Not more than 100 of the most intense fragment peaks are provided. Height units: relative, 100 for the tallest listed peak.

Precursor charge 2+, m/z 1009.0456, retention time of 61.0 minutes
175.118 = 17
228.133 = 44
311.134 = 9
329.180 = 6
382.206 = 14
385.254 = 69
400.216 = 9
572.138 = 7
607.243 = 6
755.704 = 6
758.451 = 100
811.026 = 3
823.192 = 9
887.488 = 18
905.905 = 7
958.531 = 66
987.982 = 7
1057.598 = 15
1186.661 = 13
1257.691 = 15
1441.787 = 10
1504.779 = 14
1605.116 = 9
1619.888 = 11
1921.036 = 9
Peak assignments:
  175.118 y1 +R
  385.254 y3 +PL
  758.451 y6 +PYI
  887.488 y7 +E
  958.531 y8 +A
  1057.598 y9 +V
  228.133 b2 +VQ
  329.180 TQV internal
  400.216 QSAI internal
Best candidate: VQSAITMTQVAEPYIPLR (90%)
PTMs: none | Molecular formula: C90H149N23O27S | Theoretical neutral mass: 2016.0714 Da | Matched intensity: 70% | Measured neutral mass: 2016.077 Da | Order not shown by the fragments: V1-Q2, S3-Q9, P13-I15, P16-L17

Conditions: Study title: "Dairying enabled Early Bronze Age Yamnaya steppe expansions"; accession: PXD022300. Recorded for this sample: organism: Homo sapiens; material: dental calculus (ancient). Protein digestion was performed with trypsin. Acquired on Q Exactive HF.